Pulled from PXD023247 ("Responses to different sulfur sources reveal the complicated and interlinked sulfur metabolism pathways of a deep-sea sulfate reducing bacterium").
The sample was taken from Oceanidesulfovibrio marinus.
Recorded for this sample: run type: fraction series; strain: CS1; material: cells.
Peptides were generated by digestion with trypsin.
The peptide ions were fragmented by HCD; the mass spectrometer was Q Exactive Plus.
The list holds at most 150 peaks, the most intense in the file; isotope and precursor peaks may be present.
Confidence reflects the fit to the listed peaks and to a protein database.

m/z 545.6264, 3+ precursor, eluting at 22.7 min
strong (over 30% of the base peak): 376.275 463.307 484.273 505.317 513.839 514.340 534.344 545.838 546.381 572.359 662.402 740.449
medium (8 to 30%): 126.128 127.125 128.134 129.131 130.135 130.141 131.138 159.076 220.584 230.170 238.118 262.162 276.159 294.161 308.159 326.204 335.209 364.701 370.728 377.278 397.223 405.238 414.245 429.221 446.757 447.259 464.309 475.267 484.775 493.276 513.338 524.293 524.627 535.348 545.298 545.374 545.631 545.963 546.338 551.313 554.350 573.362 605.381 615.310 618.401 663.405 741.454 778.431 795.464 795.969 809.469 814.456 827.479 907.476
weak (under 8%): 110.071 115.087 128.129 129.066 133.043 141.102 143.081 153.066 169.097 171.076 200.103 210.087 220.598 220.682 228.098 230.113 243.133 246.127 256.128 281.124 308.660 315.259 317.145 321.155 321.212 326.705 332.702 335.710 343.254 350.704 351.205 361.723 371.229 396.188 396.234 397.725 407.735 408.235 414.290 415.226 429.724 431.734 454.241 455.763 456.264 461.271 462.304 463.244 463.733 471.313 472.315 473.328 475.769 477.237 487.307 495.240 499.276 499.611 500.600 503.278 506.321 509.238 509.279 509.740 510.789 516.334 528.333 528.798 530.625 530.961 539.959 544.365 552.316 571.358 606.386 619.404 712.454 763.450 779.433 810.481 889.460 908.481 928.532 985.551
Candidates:
1. (tmt)-M(ox)THLEC(cam)LEK(tmt) (firm, 99%)
PTMs: a TMT 6/10/11-plex tag on the N-terminus, oxidation on M1, carbamidomethylation on C6 and a TMT 6/10/11-plex tag on K9; Theoretical neutral mass: 1633.8573 Da; Explained intensity: 26%; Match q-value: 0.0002; Species: Oceanidesulfovibrio marinus; Observed mass: 1633.857 Da
Interpreted peaks: 110.071: immonium H; 126.128: reporter; 127.125: reporter; 128.129: reporter; 128.134: reporter; 129.131: reporter; 130.135: reporter; 130.141: reporter; 131.138: reporter; 133.043: immonium C(cam); 230.170: intact tag; 308.159: b3^2+; 308.660: b3^2+ iso1; 364.701: b4^2+; 376.275: y1; 377.278: y1 iso1; 429.221: b5^2+; 429.724: b5^2+ iso1; 454.241: y5^2+; 487.307: y2-H2O; 505.317: y2; 506.321: y2 iso1; 509.238: b6^2+; 509.740: b6^2+ iso1; 524.293: p-CH4SO^3+; 524.627: p-CH4SO^3+ iso1; 551.313: b3-CH4SO; 552.316: b3-CH4SO iso1; 615.310: b3; 618.401: y3; 619.404: y3 iso1; 778.431: y4; 779.433: y4 iso1; 889.460: y5-H2O; 907.476: y5; 908.481: y5 iso1